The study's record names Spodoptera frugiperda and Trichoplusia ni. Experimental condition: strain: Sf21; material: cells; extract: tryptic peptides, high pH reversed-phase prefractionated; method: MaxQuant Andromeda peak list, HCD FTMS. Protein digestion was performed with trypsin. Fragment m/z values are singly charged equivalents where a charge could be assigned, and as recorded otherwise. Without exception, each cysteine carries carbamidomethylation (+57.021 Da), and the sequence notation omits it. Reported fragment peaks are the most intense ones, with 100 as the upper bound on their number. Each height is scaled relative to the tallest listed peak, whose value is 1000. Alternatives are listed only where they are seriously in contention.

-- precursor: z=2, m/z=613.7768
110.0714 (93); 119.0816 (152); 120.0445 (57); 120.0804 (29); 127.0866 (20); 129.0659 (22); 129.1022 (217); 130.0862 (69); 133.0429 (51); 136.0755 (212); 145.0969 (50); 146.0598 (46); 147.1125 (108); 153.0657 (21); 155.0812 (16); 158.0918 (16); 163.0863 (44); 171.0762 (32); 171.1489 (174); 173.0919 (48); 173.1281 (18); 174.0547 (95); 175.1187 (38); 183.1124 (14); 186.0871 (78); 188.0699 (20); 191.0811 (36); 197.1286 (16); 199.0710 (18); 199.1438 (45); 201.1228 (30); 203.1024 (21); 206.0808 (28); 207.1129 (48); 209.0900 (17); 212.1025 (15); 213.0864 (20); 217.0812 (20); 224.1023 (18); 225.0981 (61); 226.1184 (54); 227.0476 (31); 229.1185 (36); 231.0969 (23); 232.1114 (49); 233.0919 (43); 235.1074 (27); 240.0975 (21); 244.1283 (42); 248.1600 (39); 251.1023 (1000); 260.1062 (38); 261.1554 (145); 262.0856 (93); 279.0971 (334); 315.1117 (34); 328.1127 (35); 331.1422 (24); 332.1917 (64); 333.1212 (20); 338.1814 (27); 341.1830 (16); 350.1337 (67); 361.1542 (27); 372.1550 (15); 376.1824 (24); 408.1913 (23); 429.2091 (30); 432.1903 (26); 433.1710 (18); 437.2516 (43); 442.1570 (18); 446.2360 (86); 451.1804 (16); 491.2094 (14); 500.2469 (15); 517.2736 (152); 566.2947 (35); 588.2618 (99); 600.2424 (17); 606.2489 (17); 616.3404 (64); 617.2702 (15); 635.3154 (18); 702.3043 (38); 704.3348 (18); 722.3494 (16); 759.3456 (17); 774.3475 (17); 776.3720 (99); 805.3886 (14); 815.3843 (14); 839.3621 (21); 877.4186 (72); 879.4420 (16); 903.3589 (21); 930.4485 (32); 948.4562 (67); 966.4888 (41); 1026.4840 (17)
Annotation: {"251.10": "a2", "279.10": "b2", "129.10": "y1-H2O", "136.08": "immonium Y", "517.27": "y5", "261.16": "y2", "147.11": "y1", "776.37": "y7", "262.09": "TC internal", "446.24": "y4", "186.09": "AN internal", "877.42": "y8", "130.09": "y1-NH3", "948.46": "y9", "350.13": "b3", "616.34": "y6", "332.19": "y3", "133.04": "immonium C(cam)", "145.10": "AT-CO internal", "232.11": "CV-CO internal", "207.11": "YA-CO internal", "173.09": "AT internal", "244.13": "y2-NH3", "260.11": "CV internal", "315.11": "ATC-H2O internal", "930.45": "y9-H2O", "429.21": "y4-NH3", "235.11": "YA internal", "361.15": "TCV internal", "432.19": "ATCV internal", "331.14": "CVA internal", "333.12": "ATC internal", "433.17": "b4-H2O", "759.35": "y7-NH3", "451.18": "b4", "158.09": "AN-CO internal", "155.08": "AT-H2O internal", "500.25": "y5-NH3"}
Suggested sequence: DYATCVANANK
Est. probability: 99%
Modified residues: only the fixed ones
Precursor error: -0.6 ppm
Matched intensity: 63%
Backbone bonds with an ion: 9 of 10
From protein: DnaJ homolog subfamily C member 3 (LOC118262913, A0A9R0EFZ4)
Position in protein: 279-289
Protein's organism: Spodoptera frugiperda
Stretches of unproven order: D1-Y2